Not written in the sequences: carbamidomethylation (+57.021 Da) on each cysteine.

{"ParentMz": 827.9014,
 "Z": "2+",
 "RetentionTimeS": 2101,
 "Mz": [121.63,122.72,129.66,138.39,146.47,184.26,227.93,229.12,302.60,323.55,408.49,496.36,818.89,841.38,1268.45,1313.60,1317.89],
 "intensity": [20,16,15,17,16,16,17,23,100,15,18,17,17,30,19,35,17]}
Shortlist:
* EVITEEIHDEGEVR (weak, 60%)
Matched peaks: 229.12 (b2+) | 818.89 (precursor-H2O++) | 841.38 (y7+) | 1313.60 (y11+)

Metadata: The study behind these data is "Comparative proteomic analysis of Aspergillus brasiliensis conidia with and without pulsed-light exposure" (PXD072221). Sample origin: Aspergillus brasiliensis CBS 101740. The digesting enzyme was trypsin. Spectra from Q Exactive HF.